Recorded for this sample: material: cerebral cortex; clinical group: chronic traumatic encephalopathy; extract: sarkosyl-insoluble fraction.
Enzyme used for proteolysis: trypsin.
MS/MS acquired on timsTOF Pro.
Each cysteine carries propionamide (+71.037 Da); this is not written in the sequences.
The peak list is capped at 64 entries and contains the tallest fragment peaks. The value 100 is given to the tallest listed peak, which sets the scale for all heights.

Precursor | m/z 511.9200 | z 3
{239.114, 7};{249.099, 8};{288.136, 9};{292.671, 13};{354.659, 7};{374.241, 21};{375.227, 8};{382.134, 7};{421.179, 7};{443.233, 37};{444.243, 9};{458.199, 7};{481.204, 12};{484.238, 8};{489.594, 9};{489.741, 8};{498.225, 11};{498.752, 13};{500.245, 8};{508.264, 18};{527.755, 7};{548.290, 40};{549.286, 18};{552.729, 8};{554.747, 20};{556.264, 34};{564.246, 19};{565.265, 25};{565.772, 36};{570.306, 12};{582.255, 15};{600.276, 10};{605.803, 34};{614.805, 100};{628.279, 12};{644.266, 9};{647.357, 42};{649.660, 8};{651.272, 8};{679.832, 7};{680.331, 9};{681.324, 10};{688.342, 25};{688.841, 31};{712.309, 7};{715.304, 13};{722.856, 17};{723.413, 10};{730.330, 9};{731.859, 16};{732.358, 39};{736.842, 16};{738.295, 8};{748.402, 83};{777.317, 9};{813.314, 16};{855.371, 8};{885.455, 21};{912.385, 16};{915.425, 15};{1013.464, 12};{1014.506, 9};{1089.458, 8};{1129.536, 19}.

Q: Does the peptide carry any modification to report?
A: None to report.

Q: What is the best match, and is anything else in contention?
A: ASFVDEHTVCGVAK
How sure: 0.99

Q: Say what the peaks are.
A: 239.114 internal HT; 288.136 b3-H2O; 374.241 y4; 382.134 internal DEH; 443.233 y8 2+; 481.204 internal VDEH; 498.752 y9-H2O 2+; 548.290 y5; 556.264 y10-H2O 2+; 565.265 y10 2+; 605.803 y11-H2O 2+; 614.805 y11 2+; 647.357 y6; 679.832 y12-NH3 2+; 680.331 y12-NH3 2+ isotope; 688.342 y12 2+; 688.841 y12 2+ isotope; 722.856 y13-H2O 2+; 731.859 y13 2+; 748.402 y7; 885.455 y8; 1014.506 y9; 1129.536 y10

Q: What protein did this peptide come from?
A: Thioredoxin reductase 2, mitochondrial (TXNRD2, Q9NNW7), residues 159 to 172.